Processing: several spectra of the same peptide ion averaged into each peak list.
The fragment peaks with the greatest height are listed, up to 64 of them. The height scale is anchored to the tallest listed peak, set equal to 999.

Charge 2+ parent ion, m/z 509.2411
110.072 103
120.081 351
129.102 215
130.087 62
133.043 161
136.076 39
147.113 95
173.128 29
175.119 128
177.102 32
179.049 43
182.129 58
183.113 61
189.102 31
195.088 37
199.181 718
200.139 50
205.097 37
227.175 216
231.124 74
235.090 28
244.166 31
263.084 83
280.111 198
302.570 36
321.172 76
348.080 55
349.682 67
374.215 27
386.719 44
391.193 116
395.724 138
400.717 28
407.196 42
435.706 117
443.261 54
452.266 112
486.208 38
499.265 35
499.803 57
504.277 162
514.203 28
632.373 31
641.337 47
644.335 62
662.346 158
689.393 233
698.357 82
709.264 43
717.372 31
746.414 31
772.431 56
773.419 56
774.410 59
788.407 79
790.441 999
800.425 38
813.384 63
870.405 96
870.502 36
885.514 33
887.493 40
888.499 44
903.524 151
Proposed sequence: FGDGHLSER - 99%
PTMs: none | Formula: C43H64N14O15 | Monoisotopic mass: 1016.4676 Da | Share of listed intensity explained: 24%
Matched peaks:
y1+: 175.119
y3+: 391.193
y4+: 504.277
y5+: 641.337
y5++: 321.172
y6+: 698.357
y6++: 349.682
y7+: 813.384
y7++: 407.196
y8+: 870.405
y8++: 435.706
b2+: 205.097
b5+: 514.203
a2+: 177.102
a5+: 486.208
imm(H): 110.072
imm(F): 120.081

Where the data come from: Organism(s): Escherichia coli. Frag. method: HCD.